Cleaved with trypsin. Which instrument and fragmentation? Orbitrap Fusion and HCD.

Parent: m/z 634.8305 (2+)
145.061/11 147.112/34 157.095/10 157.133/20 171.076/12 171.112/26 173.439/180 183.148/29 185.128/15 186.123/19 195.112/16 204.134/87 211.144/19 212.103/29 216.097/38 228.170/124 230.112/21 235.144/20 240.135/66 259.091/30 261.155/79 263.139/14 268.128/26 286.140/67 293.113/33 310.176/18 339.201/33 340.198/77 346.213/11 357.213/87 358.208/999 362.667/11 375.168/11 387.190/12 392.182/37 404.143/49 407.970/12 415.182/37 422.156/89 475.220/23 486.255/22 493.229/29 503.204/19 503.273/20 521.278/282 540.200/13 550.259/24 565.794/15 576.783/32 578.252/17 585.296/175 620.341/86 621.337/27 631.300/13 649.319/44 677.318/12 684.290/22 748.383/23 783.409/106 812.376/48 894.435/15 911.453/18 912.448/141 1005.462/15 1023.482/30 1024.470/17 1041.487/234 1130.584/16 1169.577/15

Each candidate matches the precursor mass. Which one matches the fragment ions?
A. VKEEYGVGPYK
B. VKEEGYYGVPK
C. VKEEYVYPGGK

Candidate C.

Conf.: very strong
Fragment assignments: y4 (358.208) | y9 (1041.487) | y10^2+ (585.296) | y8 (912.448) | b2 (228.170) | y7 (783.409) | int(EEY) (422.156) | y2 (204.134) | b3 (357.213) | y6 (620.341) | y3 (261.155) | y4-H2O (340.198) | int(EEY-H2O) (404.143) | b5 (649.319) | int(EYV) (392.182) | y1 (147.112) | int(EY) (293.113) | b3-H2O (339.201) | y10-NH3^2+ (576.783) | int(EE) (259.091) | y9-H2O (1023.482) | int(PGG) (212.103) | b6 (748.383) | b4 (486.255) | int(YV-CO) (235.144) | y2-H2O (186.123) | b2-NH3 (211.144) | b7 (911.453) | y9-NH3 (1024.470) | y10 (1169.577) | int(YV) (263.139) | int(KEE) (387.190) | int(YPGG) (375.168)